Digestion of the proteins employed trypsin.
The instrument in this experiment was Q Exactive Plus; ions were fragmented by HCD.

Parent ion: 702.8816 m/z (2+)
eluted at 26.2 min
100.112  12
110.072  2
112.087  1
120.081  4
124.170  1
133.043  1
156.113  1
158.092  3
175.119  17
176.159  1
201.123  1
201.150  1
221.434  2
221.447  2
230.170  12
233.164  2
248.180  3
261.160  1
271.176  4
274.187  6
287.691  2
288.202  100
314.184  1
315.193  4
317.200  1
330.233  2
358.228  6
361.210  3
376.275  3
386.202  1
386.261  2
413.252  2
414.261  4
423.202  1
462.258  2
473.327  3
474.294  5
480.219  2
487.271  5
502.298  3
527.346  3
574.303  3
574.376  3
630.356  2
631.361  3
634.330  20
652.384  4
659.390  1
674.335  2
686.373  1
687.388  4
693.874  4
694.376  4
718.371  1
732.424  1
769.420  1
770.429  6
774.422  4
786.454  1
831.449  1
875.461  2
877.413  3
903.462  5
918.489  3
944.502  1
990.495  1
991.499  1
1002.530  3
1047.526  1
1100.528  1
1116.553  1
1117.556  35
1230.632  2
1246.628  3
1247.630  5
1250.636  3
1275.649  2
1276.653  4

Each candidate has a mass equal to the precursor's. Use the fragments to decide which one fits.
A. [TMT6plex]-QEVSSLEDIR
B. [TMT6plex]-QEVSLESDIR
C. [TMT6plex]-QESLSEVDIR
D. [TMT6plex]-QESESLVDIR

C.

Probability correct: 99%
Peak labels: immonium R-NH3 at 112.087, y1-NH3+ at 158.092, y1+ at 175.119, int. SL at 201.123, tag ion at 230.170, y2-NH3+ at 271.176, y2+ at 288.202, a1+ at 330.233, b1+ at 358.228, y3-NH3+ at 386.202, b2+ at 487.271, y4+ at 502.298, b3+ at 574.303, a4+ at 659.390, b4+ at 687.388, p-H2O++ at 693.874, p-H2O++ M+1 at 694.376, y6+ at 718.371, b5+ at 774.422, y7+ at 831.449, a6+ at 875.461, b6+ at 903.462, y8+ at 918.489, b7+ at 1002.530, y9+ at 1047.526, b8-NH3+ at 1100.528, b8+ at 1117.556, b9+ at 1230.632